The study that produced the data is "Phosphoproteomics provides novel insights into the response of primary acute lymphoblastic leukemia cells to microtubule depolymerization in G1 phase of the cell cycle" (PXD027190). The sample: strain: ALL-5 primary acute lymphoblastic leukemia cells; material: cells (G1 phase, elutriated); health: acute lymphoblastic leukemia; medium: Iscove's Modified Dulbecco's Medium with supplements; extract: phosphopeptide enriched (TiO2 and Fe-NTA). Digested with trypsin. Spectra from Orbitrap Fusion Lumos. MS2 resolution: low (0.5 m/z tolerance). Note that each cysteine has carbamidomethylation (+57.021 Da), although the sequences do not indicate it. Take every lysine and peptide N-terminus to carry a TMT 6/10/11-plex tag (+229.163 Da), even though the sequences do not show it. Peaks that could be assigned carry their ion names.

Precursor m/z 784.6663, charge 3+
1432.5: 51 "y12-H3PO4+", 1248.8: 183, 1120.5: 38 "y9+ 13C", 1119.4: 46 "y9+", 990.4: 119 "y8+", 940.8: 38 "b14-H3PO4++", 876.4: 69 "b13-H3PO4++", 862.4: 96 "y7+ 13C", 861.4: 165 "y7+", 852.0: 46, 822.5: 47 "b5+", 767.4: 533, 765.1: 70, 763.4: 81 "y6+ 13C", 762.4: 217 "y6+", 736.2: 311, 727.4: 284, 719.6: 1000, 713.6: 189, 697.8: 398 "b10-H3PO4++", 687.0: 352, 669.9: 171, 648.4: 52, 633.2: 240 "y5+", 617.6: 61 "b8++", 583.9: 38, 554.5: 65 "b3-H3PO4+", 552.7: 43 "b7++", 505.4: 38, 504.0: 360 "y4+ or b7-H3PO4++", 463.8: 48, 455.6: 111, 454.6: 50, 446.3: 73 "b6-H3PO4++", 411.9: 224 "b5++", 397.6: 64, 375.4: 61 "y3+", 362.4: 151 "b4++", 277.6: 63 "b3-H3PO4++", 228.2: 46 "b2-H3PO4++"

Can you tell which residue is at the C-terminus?
That is arginine (R).

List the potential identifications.
RS[Phospho]VAVS[Phospho]DEEEVEEEAER (confidence 99%)

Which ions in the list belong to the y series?
y3, y5, y6, y7, y8 and y9.

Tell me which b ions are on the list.
b4, b5, b7 and b8.